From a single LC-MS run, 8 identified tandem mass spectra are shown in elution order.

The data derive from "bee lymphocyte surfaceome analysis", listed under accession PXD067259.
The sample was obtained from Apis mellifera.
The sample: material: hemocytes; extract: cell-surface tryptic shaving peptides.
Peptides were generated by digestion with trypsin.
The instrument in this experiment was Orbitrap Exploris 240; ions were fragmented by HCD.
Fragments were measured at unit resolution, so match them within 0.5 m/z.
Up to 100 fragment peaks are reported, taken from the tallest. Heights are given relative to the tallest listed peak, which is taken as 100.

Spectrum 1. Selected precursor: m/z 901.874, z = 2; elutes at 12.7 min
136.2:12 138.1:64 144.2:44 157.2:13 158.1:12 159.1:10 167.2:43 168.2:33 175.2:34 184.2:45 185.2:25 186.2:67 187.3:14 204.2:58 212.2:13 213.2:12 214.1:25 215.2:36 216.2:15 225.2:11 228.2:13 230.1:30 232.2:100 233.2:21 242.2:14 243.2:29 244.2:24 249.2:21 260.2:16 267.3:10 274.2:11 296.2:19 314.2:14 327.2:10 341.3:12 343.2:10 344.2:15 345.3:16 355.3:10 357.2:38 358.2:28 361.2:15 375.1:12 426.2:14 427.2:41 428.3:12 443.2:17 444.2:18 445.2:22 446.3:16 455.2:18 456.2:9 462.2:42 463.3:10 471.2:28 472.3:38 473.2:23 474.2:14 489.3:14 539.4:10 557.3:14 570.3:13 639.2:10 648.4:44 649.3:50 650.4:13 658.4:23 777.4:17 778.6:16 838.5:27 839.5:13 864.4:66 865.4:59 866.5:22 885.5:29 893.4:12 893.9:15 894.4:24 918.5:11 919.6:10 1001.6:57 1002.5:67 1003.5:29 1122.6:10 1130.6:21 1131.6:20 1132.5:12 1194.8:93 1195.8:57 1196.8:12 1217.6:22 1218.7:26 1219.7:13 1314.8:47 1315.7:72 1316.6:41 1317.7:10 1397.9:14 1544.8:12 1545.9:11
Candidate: QMDNPSEHSEWTEGR
ID confidence: firm
Lower-ranked matches: none
Matched intensity: 30% | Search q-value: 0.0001 | Taxon: Apis mellifera | Neutral mass: 1801.733 Da | Order not fixed by the main ion series: Q1-M2
Matched peaks: {"232.2": "y_2", "864.4": "y_7", "1001.6": "y_8", "1314.8": "y_11", "648.4": "y_5", "462.2": "y_4", "472.3": "b_4-NH3", "357.2": "b_3-H2O", "215.2": "y_2-NH3", "175.2": "y_1", "243.2": "b_2-NH3", "471.2": "b_4-H2O", "214.1": "y_2-H2O", "1217.6": "y_10", "1130.6": "y_9", "777.4": "y_6", "260.2": "b_2", "344.2": "y_3-NH3", "361.2": "y_3", "242.2": "b_2-H2O", "489.3": "b_4", "157.2": "y_1-H2O", "375.1": "b_3", "159.1": "Imm-W", "463.3": "y_4 isotope"}

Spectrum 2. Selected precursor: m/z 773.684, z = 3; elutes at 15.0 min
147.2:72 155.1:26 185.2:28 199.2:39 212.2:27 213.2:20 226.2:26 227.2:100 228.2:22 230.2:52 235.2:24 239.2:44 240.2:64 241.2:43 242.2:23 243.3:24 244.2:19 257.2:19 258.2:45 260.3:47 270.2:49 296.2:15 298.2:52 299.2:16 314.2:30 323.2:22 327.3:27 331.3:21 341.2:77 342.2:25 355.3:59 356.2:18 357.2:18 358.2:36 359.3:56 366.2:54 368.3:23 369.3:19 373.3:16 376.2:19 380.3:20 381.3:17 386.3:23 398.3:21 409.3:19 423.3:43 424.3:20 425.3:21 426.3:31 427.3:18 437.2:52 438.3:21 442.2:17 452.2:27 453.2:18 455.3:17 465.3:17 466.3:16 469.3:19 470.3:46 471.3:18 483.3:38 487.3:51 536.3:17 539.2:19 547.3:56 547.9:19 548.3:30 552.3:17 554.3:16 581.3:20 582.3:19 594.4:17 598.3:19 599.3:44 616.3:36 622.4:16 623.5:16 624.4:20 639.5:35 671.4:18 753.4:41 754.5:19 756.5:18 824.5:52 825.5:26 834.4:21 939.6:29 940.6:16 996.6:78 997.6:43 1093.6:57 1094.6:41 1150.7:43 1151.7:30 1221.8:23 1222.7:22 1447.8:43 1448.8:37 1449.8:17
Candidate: (+42.01)-SDNQEQKPEAGPGDANSEYIK
ID confidence: firm
Lower-ranked matches: none
Matched intensity: 45% | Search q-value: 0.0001 | Taxon: Apis mellifera | Neutral mass: 2318.030 Da | Order not fixed by the main ion series: S1-N3, Q6-K7, P8-E9
Matched peaks: {"227.2": "b_2-H2O", "996.6": "y_9", "341.2": "b_3-H2O", "147.2": "y_1", "1093.6": "y_10", "359.3": "b_3", "547.3": "y_10 2+", "824.5": "y_7", "487.3": "b_4", "260.3": "y_2", "470.3": "b_4-NH3 or y_8 2+", "599.3": "b_5-NH3", "1447.8": "y_14", "423.3": "y_3", "997.6": "y_9 isotope", "1150.7": "y_11", "753.4": "y_6", "1094.6": "y_10 isotope", "1448.8": "y_14 isotope", "616.3": "b_5", "639.5": "y_5", "1151.7": "y_11 isotope", "939.6": "y_8", "212.2": "y_3 2+", "825.5": "y_7 isotope", "243.3": "y_2-NH3", "1221.8": "y_12", "1222.7": "y_12 isotope", "331.3": "a_3", "598.3": "b_5-H2O", "469.3": "b_4-H2O", "754.5": "y_6 isotope", "552.3": "y_4", "940.6": "y_8 isotope", "622.4": "y_5-NH3"}

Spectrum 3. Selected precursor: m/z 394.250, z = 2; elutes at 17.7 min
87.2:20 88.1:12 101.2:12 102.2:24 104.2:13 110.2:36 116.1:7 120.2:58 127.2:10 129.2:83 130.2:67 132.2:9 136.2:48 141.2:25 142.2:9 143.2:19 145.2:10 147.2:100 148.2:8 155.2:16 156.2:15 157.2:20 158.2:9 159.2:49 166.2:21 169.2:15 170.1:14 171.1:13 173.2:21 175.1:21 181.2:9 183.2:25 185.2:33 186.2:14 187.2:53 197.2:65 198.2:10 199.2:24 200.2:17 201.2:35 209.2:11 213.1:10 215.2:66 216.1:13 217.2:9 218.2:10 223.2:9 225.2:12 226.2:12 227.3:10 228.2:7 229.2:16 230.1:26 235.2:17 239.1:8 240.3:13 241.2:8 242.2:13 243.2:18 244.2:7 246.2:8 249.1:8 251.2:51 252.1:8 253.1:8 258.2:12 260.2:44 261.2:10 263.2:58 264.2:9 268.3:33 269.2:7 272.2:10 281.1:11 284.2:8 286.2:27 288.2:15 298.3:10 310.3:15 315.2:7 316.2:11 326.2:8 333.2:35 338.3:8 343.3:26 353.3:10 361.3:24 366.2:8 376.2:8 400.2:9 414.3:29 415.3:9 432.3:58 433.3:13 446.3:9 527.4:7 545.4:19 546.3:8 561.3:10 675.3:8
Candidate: ELIATIK
ID confidence: good
Lower-ranked matches: none
Matched intensity: 24% | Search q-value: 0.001 | Taxon: Apis mellifera | Neutral mass: 786.485 Da | Order not fixed by the main ion series: E1-L2
Matched peaks: {"147.2": "y_1", "129.2": "y_1-H2O", "215.2": "a_2", "432.3": "y_4", "260.2": "y_2", "361.3": "y_3", "102.2": "a_1", "545.4": "y_5", "243.2": "b_2", "433.3": "y_4 isotope", "242.2": "y_2-H2O", "225.2": "b_2-H2O", "546.3": "y_5 isotope", "338.3": "b_3-H2O", "527.4": "y_5-H2O"}

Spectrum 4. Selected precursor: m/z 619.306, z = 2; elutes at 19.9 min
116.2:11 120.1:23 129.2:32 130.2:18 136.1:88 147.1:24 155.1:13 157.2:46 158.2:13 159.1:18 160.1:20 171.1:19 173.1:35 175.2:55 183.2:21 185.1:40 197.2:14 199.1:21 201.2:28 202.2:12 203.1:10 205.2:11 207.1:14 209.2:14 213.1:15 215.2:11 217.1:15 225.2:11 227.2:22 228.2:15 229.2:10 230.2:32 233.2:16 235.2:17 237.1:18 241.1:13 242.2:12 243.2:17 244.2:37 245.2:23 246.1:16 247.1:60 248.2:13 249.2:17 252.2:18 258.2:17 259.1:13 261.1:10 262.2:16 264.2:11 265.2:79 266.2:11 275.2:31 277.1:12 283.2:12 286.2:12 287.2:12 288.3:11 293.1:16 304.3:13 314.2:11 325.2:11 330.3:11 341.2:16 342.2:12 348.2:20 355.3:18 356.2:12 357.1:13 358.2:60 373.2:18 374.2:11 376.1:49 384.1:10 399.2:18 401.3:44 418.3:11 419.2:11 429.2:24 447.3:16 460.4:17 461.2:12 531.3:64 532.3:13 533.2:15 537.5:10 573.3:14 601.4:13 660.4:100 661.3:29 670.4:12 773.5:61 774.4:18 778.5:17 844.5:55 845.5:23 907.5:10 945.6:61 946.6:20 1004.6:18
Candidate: EYTAIELNER
ID confidence: firm
Lower-ranked matches: none
Matched intensity: 40% | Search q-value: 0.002 | Taxon: Apis mellifera | Neutral mass: 1236.597 Da | Order not fixed by the main ion series: E1-Y2
Matched peaks: {"660.4": "y_5", "136.1": "Imm-Y", "265.2": "a_2", "531.3": "y_4", "945.6": "y_8", "773.5": "y_6", "844.5": "y_7", "175.2": "y_1", "376.1": "b_3-H2O", "157.2": "y_1-H2O", "401.3": "y_3-NH3", "275.2": "b_2-H2O", "661.3": "y_5 isotope", "845.5": "y_7 isotope", "946.6": "y_8 isotope", "774.4": "y_6 isotope", "293.1": "b_2", "447.3": "b_4-H2O", "304.3": "y_2", "532.3": "y_4 isotope", "287.2": "y_2-NH3", "286.2": "y_2-H2O", "418.3": "y_3"}

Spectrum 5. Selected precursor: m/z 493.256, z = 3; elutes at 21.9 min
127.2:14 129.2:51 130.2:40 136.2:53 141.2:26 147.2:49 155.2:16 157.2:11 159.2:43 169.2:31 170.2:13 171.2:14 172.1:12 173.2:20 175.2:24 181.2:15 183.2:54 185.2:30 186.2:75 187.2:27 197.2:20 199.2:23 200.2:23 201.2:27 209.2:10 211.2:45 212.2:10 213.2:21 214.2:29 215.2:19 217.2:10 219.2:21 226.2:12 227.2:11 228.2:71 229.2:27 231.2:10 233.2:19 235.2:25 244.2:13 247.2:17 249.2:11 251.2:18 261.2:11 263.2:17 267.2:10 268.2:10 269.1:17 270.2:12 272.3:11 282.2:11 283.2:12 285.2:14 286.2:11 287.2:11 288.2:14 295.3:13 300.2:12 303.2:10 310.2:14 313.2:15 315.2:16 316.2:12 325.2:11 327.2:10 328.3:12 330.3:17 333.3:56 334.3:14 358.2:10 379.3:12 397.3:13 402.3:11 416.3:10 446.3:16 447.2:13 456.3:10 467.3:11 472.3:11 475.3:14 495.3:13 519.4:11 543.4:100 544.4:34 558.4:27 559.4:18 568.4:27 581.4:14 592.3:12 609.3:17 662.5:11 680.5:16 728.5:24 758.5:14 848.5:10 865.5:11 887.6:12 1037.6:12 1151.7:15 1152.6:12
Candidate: INVNGDNAHPLWK
ID confidence: firm
Lower-ranked matches: none
Matched intensity: 30% | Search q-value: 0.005 | Taxon: Apis mellifera | Neutral mass: 1476.746 Da | Order not fixed by the main ion series: I1-N2, G5-D6, N7-A8
Matched peaks: {"543.4": "y_4", "228.2": "b_2", "333.3": "y_2", "129.2": "y_1-H2O", "147.2": "y_1", "211.2": "b_2-NH3", "159.2": "Imm-W", "544.4": "y_4 isotope", "200.2": "a_2", "315.2": "y_2-H2O", "446.3": "y_3", "680.5": "y_5", "1151.7": "y_10", "310.2": "b_3-NH3", "1037.6": "y_9", "1152.6": "y_10 isotope", "865.5": "y_7", "662.5": "y_5-H2O", "519.4": "y_9 2+", "327.2": "b_3"}

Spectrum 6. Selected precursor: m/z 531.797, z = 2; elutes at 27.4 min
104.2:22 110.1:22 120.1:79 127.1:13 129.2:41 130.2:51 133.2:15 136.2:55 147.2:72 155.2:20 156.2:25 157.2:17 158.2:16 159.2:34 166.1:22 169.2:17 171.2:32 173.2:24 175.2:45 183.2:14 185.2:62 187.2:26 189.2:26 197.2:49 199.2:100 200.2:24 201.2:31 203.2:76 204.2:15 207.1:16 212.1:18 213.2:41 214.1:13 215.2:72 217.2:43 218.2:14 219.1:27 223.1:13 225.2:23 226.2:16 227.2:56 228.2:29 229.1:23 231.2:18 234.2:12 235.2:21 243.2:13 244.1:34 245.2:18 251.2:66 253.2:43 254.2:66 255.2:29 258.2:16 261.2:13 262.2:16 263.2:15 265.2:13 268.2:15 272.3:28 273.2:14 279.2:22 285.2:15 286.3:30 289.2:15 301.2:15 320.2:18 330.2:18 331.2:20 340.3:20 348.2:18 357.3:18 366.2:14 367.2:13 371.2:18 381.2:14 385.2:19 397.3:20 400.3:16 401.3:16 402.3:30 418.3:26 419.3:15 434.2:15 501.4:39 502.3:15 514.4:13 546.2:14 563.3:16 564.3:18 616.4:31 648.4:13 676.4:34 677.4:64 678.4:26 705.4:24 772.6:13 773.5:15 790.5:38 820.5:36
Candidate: TDMVVVSLAK
ID confidence: good
Lower-ranked matches: none
Matched intensity: 11% | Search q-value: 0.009 | Taxon: Apis mellifera | Neutral mass: 1061.579 Da | Order not fixed by the main ion series: T1-D2, L8-A9
Matched peaks: {"147.2": "y_1", "217.2": "b_2", "616.4": "y_6", "189.2": "a_2", "418.3": "y_4", "104.2": "Imm-M", "331.2": "y_3", "320.2": "a_3", "348.2": "b_3", "546.2": "b_5"}

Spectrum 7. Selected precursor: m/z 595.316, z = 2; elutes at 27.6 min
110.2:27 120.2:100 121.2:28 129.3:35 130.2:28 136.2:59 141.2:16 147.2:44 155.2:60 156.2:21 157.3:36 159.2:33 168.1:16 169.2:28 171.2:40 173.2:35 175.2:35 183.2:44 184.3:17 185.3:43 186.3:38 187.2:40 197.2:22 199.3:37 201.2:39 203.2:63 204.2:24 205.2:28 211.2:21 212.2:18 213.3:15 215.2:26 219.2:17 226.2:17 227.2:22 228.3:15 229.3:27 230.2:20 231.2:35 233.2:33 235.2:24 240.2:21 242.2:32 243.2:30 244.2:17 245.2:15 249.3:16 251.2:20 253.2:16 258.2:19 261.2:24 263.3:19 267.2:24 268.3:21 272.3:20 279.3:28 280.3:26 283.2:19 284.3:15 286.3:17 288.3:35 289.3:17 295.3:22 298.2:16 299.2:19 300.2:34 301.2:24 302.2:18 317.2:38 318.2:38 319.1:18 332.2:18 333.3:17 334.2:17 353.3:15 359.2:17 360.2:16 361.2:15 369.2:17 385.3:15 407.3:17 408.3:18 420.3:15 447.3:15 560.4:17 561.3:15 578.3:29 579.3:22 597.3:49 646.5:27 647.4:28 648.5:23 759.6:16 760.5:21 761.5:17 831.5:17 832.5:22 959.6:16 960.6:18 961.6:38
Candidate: VMEALSAAELR
ID confidence: good
Lower-ranked matches: none
Matched intensity: 9% | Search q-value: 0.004 | Taxon: Apis mellifera | Neutral mass: 1188.617 Da | Order not fixed by the main ion series: V1-M2, E3-A4, S6-E9
Matched peaks: {"203.2": "a_2", "288.3": "y_2", "231.2": "b_2", "175.2": "y_1", "646.5": "y_6", "332.2": "a_3", "959.6": "y_9", "759.6": "y_7"}

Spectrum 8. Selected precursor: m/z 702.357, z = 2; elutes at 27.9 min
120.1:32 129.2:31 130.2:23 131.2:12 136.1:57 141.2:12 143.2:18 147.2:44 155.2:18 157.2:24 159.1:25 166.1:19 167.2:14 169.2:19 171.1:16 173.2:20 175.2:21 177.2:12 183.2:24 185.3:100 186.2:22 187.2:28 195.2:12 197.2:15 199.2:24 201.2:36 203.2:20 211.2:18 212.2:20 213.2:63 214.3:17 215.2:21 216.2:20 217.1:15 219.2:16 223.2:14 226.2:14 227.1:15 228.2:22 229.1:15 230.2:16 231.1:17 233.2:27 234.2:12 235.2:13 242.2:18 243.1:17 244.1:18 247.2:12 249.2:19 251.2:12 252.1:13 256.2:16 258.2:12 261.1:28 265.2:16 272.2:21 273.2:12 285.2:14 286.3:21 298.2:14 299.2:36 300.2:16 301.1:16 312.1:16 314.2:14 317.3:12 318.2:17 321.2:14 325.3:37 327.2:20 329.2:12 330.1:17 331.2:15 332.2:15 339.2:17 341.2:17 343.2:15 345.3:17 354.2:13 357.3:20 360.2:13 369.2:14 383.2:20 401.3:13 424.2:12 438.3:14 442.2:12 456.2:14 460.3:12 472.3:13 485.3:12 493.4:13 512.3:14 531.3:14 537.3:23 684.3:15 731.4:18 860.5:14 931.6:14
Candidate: LVMEAEAEAEAIK
ID confidence: good
Lower-ranked matches: none
Matched intensity: 17% | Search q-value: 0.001 | Taxon: Apis mellifera | Neutral mass: 1402.699 Da | Order not fixed by the main ion series: L1-V2, M3-E4, A7-E8, E10-I12
Matched peaks: {"185.3": "a_2", "213.2": "b_2", "147.2": "y_1", "129.2": "y_1-H2O", "731.4": "y_7", "242.2": "y_2-H2O", "860.5": "y_8", "931.6": "y_9", "531.3": "y_5", "460.3": "y_4", "195.2": "b_2-H2O"}